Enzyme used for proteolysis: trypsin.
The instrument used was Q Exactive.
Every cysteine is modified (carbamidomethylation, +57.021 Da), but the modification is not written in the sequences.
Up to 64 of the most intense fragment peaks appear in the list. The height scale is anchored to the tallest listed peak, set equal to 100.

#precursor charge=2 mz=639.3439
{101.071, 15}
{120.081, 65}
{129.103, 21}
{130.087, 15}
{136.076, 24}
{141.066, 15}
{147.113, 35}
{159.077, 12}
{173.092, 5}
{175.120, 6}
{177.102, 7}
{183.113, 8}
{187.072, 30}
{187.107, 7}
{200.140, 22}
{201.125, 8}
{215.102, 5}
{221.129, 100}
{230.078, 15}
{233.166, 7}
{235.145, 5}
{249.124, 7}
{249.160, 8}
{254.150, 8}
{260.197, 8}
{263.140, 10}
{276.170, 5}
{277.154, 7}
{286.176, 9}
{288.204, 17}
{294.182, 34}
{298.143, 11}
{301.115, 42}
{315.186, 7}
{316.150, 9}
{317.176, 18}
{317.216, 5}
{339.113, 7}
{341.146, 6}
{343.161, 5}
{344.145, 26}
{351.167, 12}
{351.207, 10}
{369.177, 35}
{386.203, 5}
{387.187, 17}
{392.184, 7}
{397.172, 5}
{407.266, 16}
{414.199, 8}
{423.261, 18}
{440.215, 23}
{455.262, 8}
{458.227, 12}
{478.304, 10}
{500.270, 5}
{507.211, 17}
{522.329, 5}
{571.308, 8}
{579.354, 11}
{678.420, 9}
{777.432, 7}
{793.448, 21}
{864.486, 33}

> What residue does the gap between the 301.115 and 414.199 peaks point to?
The gap comes to 113.084. The residue that fits is leucine or isoleucine (L/I), residue mass 113.084.

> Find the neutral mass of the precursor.
Evaluating 2 × (m/z − 1.00728) gives 1276.673 Da.

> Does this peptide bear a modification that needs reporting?
Modifications to report: none.

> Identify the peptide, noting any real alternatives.
ADNLADVTALFK
Estimated confidence: confident

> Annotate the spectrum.
Imm-F	120.081
y1-H2O	129.103
y1-NH3	130.087
y1	147.113
a2	159.077
b2	187.072
y2-H2O	276.170
y2-NH3	277.154
int TAL	286.176
y2	294.182
int DVT-H2O	298.143
b3	301.115
int DVT	316.150
int DNL	343.161
a4	386.203
int ADVT	387.187
b4-NH3	397.172
y3	407.266
b4	414.199
y4	478.304
y5	579.354
y6	678.420
y7	793.448
y8	864.486

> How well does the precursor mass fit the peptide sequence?
Theoretical m/z = 639.3404, thus error = +5.4 ppm.

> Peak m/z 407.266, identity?
The peak at m/z 407.266 is y3: the last 3 residues (LFK), charge 1+.